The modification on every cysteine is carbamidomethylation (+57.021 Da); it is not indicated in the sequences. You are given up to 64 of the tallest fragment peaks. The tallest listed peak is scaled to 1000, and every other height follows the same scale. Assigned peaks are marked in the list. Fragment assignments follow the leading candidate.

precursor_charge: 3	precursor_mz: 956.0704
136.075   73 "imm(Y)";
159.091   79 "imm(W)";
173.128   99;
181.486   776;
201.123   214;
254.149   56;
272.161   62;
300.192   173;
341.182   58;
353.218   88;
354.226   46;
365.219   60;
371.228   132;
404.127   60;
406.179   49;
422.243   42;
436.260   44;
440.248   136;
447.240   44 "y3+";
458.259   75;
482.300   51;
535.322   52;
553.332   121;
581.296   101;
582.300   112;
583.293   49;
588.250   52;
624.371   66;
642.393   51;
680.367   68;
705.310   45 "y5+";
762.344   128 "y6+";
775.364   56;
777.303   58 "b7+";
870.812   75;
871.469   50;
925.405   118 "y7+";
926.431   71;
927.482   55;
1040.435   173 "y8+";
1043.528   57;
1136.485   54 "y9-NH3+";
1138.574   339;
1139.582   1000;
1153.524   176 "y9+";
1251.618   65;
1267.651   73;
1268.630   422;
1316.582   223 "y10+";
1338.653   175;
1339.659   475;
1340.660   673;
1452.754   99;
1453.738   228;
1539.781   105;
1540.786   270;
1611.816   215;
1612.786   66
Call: SSDECVVALCDQWYLDYGEENWK
Posterior probability: 90%
Monoisotopic mass: 2865.1898 Da
Matched intensity: 14%
Bonds covered: 8 of 22
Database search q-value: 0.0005
Source protein: Leucine--tRNA ligase, cytoplasmic (LARS1, Q9P2J5)
Protein positions: 518-540
Species: Homo sapiens
Measured neutral mass: 2865.189 Da
Order not shown by the fragments: S1-V7, A8-W13, N21-K23
Probably mixed in: SLVASLAEPDFVVTDFAK, charge 2, m/z 955.00; its peaks: b2+ 201.123, b3+ 300.192, y3+ 365.219, b4+ 371.228, b5+ 458.259, y5+ 581.296, y6+ 680.367, y10+ 1138.574, y12+ 1338.653

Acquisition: Species sampled: Homo sapiens. Recorded for this sample: strain: HEK293T; material: cells; genotype: overexpression of FLAG-tagged LARS; extract: anti-FLAG affinity purification, in-gel digest of LARS band. Protease for the digest: trypsin. Note that the instrument was Orbitrap Eclipse.